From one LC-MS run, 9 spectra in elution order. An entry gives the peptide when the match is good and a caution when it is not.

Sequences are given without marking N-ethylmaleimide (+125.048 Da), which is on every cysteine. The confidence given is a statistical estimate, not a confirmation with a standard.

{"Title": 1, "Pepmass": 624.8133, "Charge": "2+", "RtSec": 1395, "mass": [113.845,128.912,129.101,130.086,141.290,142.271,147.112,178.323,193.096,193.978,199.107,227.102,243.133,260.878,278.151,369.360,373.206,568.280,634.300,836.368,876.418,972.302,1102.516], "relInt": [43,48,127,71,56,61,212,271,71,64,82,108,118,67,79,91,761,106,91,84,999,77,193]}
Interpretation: LEQYRADPEK
Certainty: leaning
Not ruled out: none found
Labelled peaks: y1 147.112, y3 373.206, b2 243.133, b7 876.418, b9 1102.516, y1-18 129.101, y1-17 130.086, int(PE-28) 199.107, int(PE) 227.102

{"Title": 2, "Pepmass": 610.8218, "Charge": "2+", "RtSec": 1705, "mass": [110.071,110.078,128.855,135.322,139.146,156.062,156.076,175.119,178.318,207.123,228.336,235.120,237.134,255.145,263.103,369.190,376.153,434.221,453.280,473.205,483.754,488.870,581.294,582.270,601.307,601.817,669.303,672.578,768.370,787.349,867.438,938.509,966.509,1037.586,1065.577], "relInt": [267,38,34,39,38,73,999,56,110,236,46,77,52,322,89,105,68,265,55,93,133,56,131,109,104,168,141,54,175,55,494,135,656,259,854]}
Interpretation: RPDGNEVVVVH
Certainty: confident
Not ruled out: none found
Peptide ends: one end was not made by the enzyme
Order not fixed by the main ion series: R1-D3, G4-E6
Labelled peaks: y1 156.076, y2 255.145, y4 453.280, b3 369.190, b6 669.303, b7 768.370, b8 867.438, b8^2 434.221, b9 966.509, b9^2 483.754, b10 1065.577, b2-17 237.134, a9 938.509, a10 1037.586, p-18^2 601.817, H immonium 110.071

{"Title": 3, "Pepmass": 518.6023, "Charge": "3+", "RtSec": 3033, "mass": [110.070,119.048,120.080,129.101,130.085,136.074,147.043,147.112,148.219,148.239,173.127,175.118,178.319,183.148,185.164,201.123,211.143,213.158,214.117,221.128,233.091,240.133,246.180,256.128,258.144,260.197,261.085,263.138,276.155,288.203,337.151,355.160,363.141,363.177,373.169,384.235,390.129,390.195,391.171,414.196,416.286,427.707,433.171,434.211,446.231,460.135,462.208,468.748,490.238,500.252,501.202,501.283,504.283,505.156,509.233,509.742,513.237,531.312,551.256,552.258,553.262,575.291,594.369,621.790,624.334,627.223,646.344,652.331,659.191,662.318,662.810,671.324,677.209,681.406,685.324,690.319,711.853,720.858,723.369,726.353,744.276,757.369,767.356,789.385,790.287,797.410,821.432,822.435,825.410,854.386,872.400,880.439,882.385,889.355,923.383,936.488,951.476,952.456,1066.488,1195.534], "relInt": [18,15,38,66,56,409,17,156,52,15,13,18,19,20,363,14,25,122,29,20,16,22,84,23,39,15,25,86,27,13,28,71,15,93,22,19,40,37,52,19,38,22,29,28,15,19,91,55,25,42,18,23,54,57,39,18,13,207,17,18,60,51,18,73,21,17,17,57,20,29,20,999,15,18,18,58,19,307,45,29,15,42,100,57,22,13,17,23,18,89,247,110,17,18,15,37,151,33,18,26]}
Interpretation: LVVD(-18.01)GHAIDVYNEK
Certainty: fairly confident
Not ruled out: none found
Order not fixed by the main ion series: D4-H6
Labelled peaks: y1 147.112, y2 276.155, y3 390.195, y4 553.262, y5 652.331, y6 767.356, y7 880.439, y8 951.476, y11^2 621.790, y12^2 671.324, y13^2 720.858, b2 213.158, y1-18 129.101, y1-17 130.085, y2-18 258.144, y3-17 373.169, y12-18^2 662.318, y12-17^2 662.810, y13-18^2 711.853, a2 185.164, int(VY) 263.138, int(D(-18.01)GHA) 363.141, int(VD(-18.01)GH) 391.171, H immonium 110.070, Y immonium 136.074

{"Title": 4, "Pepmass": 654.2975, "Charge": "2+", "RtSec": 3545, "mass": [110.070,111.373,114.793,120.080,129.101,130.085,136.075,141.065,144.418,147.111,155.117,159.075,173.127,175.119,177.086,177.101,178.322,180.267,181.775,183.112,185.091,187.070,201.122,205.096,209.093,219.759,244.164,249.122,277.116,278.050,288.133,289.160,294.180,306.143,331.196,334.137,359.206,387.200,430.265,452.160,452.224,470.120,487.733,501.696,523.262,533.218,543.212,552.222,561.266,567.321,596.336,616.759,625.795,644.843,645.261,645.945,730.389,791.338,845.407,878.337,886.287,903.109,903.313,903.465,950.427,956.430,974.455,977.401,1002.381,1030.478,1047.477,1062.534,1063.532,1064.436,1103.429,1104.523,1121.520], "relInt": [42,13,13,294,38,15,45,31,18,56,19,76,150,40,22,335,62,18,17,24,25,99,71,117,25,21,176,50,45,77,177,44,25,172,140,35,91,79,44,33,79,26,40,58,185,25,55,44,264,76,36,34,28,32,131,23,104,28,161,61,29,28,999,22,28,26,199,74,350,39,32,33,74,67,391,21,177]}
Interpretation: GEFEDYHVSPK
Certainty: confident
Not ruled out: none found
Peptide ends: one end was not made by the enzyme
Order not fixed by the main ion series: none
Labelled peaks: y1 147.111, y2 244.164, y3 331.196, y4 430.265, y5 567.321, y6 730.389, y7 845.407, y8 974.455, y8^2 487.733, y9 1121.520, y9^2 561.266, y10^2 625.795, b2 187.070, b3 334.137, b7 878.337, b8 977.401, b9 1064.436, y1-18 129.101, y1-17 130.085, y8-18 956.430, a2 159.075, a3 306.143, H immonium 110.070, F immonium 120.080, Y immonium 136.075

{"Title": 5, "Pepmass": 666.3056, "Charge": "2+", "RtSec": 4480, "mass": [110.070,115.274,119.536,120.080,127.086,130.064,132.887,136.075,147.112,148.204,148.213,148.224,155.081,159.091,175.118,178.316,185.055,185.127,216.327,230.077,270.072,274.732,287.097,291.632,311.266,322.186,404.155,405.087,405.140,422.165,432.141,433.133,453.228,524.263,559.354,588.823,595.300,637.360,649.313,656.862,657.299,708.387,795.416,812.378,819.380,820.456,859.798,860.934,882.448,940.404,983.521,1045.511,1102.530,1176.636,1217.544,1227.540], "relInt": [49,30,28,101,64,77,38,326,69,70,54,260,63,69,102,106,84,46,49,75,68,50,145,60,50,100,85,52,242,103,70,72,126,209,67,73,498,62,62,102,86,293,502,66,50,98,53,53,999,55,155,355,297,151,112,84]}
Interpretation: NN(+0.98)GYSSIAAMFR
Certainty: fairly confident
Not ruled out: N(+0.98)NGYSSIAAMFR - doubtful
The site of the modification is ambiguous.
Order not fixed by the main ion series: N1-N2
Labelled peaks (top candidate): y1 175.118, y2 322.186, y3 453.228, y4 524.263, y5 595.300, y6 708.387, y7 795.416, y8 882.448, y9 1045.511, y10 1102.530, b2 230.077, b3 287.097, b3-17 270.072, b4-17 433.133, p-18^2 657.299, int(IA) 185.127, F immonium 120.080, Y immonium 136.075

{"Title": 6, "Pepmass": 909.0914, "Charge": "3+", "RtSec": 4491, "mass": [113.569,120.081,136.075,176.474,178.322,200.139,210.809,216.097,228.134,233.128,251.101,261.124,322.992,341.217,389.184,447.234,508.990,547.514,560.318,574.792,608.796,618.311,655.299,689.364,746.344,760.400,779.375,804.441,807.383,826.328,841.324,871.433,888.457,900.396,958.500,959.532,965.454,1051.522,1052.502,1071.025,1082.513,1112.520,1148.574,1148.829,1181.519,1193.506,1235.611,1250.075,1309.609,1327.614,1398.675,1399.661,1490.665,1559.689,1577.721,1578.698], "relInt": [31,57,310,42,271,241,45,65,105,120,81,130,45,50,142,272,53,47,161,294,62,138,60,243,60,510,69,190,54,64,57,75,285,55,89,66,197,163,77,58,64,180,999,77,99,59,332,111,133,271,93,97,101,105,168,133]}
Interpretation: NILEN(+0.98)HGWFSQYSPYQAEISQGR
Certainty: fairly confident
Not ruled out: none found
Order not fixed by the main ion series: N1-I2, E4-G7, S10-Q11, S20-R23
Labelled peaks: y4 447.234, y5 560.318, y6 689.364, y7 760.400, y8 888.457, y9 1051.522, y10 1148.574, y10^2 574.792, y11 1235.611, y11^2 618.311, y12 1398.675, y14^2 807.383, b2 228.134, b3 341.217, b7 779.375, b8 965.454, b9 1112.520, b11 1327.614, b12 1490.665, b13 1577.721, y8-17 871.433, b11-18 1309.609, b11-18^2 655.299, b13-18 1559.689, a2 200.139, int(SQ) 216.097, int(PY-28) 233.128, int(YS) 251.101, int(PY) 261.124, int(PYQ) 389.184, F immonium 120.081, Y immonium 136.075

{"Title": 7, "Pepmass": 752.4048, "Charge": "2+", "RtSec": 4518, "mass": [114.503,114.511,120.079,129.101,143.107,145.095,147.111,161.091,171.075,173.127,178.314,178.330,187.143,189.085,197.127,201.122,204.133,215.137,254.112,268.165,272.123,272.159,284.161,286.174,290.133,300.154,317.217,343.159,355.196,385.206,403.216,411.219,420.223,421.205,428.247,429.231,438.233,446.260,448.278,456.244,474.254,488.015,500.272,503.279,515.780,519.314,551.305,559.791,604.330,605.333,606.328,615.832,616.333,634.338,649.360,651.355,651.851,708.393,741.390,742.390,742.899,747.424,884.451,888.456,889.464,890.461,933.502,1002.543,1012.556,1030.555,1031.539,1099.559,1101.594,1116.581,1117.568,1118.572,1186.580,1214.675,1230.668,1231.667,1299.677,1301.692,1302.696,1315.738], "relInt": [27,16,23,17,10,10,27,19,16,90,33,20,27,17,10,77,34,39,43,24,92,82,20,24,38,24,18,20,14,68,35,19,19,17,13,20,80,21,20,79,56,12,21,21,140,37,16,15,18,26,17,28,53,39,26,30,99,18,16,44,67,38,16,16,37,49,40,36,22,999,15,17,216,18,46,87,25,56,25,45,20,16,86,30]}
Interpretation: TSTLAPWLDASTIK
Certainty: confident
Not ruled out: none found
Order not fixed by the main ion series: T1-S2, S11-I13
Labelled peaks: y1 147.111, y4 448.278, y5 519.314, y6 634.338, y7 747.424, y8 933.502, y9 1030.555, y9^2 515.780, y10 1101.594, y10^2 551.305, y11 1214.675, y12 1315.738, b2 189.085, b3 290.133, b4 403.216, b5 474.254, y1-18 129.101, y6-18 616.333, y9-18 1012.556, y12-18^2 649.360, b2-18 171.075, b3-18 272.123, b4-18 385.206, b5-18 456.244, a2 161.091, a5 446.260, int(TL-28) 187.143, int(TL-18) 197.127, int(TL) 215.137, int(TLA-18) 268.165, int(TLA) 286.174, int(LDA) 300.154

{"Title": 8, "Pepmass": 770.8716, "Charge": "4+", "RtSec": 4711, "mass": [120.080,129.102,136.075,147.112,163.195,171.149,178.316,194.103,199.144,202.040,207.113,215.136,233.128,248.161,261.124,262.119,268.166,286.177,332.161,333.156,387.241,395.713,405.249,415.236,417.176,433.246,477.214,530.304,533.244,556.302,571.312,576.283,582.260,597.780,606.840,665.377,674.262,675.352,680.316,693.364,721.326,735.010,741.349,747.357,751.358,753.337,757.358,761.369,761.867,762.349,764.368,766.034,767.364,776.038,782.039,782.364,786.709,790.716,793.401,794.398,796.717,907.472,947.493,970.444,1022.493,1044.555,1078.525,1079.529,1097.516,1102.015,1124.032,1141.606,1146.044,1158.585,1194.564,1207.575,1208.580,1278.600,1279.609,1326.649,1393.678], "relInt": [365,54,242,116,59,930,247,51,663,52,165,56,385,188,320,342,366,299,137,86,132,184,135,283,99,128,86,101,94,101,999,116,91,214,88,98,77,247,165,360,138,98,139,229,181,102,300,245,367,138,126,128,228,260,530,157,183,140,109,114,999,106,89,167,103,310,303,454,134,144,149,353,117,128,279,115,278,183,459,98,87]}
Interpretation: no peptide assigned

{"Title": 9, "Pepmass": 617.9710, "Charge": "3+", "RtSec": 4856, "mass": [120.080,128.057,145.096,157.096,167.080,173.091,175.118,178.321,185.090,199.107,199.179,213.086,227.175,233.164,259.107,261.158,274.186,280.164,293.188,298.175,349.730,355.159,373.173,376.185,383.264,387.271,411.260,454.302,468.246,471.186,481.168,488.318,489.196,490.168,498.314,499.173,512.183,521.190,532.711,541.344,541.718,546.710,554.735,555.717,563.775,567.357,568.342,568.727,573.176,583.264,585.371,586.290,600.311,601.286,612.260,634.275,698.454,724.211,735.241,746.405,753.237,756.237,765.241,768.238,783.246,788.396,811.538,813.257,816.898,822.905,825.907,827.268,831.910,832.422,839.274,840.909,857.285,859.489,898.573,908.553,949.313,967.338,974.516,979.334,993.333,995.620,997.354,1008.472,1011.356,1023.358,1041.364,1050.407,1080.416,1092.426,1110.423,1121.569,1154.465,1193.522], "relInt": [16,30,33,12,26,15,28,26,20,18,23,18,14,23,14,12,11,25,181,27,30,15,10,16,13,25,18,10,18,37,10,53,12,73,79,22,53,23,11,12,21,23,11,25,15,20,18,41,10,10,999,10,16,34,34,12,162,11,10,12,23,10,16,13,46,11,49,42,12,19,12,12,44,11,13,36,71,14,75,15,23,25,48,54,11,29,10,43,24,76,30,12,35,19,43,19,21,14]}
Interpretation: TASSLDASAPSLLPTLVR with an iron(III) ion in place of three protons (+52.911 Da) (unlocalised)
Certainty: fairly confident
Not ruled out: none found
Labelled peaks: y1 175.118, y2 274.186, y3 387.271, y4 488.318, y5 585.371, y5^2 293.188, y6 698.454, y6^2 349.730, y7 811.538, y8 898.573, y9 995.620, y9^2 498.314, b2 173.091, b9 857.285, b11 1041.364, y5-18 567.357, y5-17 568.342, b8-18 768.238, b9-18 839.274, b11-18 1023.358, a2 145.096, int(PS-28) 157.096, int(PS-18) 167.080, int(PS) 185.090, int(PT) 199.107, int(LL-28) 199.179, int(LL) 227.175, int(PSL-18) 280.164, int(PSL) 298.175, int(PSLL) 411.260

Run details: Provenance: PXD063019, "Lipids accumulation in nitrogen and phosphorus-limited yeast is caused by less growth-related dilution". Organisms in this study: Yarrowia lipolytica and Rhodotorula toruloides. The study tests whether lipid accumulation in nitrogen- or phosphorus-limited oleaginous yeasts comes from higher lipid biosynthetic flux or from less dilution by growth, using 13C-glucose tracing and quantitative proteomics in Rhodotorula toruloides and Yarrowia lipolytica. These runs are label-free, absolute-quantification proteomics of R. toruloides lysate spiked with the UPS2 standard and fractionated by reverse-phase HPLC. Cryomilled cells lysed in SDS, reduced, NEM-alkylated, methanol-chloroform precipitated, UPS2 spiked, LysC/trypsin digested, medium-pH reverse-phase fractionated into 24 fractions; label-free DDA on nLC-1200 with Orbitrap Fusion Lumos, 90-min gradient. Sample conditions: strain: IFO0880; material: cells; method: label-free data-dependent acquisition, Orbitrap Fusion Lumos. Proteolysis was carried out with trypsin. The method of fragmentation was HCD.